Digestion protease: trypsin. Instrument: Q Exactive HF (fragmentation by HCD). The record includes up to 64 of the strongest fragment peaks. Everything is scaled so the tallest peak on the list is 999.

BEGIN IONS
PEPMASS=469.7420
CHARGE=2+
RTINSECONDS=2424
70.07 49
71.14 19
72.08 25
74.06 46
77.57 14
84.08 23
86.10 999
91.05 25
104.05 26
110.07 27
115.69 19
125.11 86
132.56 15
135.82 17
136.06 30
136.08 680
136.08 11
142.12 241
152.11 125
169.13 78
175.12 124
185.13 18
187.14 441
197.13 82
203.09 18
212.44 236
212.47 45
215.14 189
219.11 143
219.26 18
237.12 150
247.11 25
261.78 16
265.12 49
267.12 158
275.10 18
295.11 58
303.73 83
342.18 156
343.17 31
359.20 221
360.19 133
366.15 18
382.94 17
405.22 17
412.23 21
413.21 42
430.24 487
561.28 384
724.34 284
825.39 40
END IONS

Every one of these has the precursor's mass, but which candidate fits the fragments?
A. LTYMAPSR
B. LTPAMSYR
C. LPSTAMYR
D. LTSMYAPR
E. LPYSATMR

A - LTYMAPSR. A count of matched b and y ions gives 7 for A, 4 for B, 2 for C, 4 for D and 2 for E.

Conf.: confident
Assigned peaks:
| m/z | ion |
|---|---|
| 175.12 | y1+ |
| 359.20 | y3+ |
| 430.24 | y4+ |
| 561.28 | y5+ |
| 724.34 | y6+ |
| 825.39 | y7+ |
| 215.14 | b2+ |
| 342.18 | y3-NH3+ |
| 412.23 | y4-H2O+ |
| 413.21 | y4-NH3+ |
| 197.13 | b2-H2O+ |
| 360.19 | b3-H2O+ |
| 187.14 | a2+ |
| 203.09 | internal-MA |
| 237.12 | internal-TY-CO |
| 247.11 | internal-TY-H2O |
| 265.12 | internal-TY |
| 267.12 | internal-YM-CO |
| 295.11 | internal-YM |
| 70.07 | immonium P |
| 74.06 | immonium T |
| 86.10 | immonium L/I |
| 104.05 | immonium M |
| 136.08 | immonium Y |